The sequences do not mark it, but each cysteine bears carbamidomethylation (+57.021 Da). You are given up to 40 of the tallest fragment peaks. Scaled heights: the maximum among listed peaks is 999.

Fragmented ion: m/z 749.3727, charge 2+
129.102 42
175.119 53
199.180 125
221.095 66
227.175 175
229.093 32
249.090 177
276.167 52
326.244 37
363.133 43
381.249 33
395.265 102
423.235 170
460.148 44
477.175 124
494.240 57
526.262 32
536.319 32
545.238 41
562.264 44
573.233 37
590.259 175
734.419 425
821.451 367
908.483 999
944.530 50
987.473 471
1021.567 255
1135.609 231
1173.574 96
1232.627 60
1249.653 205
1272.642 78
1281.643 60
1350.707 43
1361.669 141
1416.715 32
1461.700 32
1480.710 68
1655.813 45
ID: M[Oxidation]TNNLSSPTIFTR (firm)
Calculated monoisotopic mass: 1496.7293 Da; Error: +1.0 ppm; Share of listed intensity explained: 68%; Cleavages seen: 11 of 12
Peak identities:
129.102 42 n/a
175.119 53 y1
199.180 125 n/a
221.095 66 a2
227.175 175 n/a
229.093 32 internal NN
249.090 177 b2
276.167 52 y2
326.244 37 n/a
363.133 43 b3
381.249 33 n/a
395.265 102 n/a
423.235 170 y3
460.148 44 b4-NH3
477.175 124 b4
494.240 57 n/a
526.262 32 b5-CH4SO
536.319 32 y4
545.238 41 n/a
562.264 44 a5
573.233 37 b5-NH3
590.259 175 b5
734.419 425 y6
821.451 367 y7
908.483 999 y8
944.530 50 n/a
987.473 471 n/a
1021.567 255 y9
1135.609 231 y10
1173.574 96 n/a
1232.627 60 y11-NH3
1249.653 205 y11
1272.642 78 n/a
1281.643 60 n/a
1350.707 43 y12
1361.669 141 n/a
1416.715 32 n/a
1461.700 32 n/a
1480.710 68 n/a
1655.813 45 n/a

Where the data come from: Sample from Nicotiana benthamiana. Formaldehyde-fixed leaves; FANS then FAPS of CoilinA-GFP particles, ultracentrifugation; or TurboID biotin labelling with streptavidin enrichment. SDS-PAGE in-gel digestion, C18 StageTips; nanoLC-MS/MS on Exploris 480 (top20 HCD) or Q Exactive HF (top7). Experimental condition: material: leaf nuclear fractions and isolated Cajal bodies; extract: fluorescence-activated sorted nuclei and particles, crosslink reversed; method: label-free, Orbitrap Exploris 480, top20 HCD; pooled peak list. The protein sample was treated with trypsin for digestion. Fragment m/z values are singly charged equivalents where a charge could be assigned, and as recorded otherwise.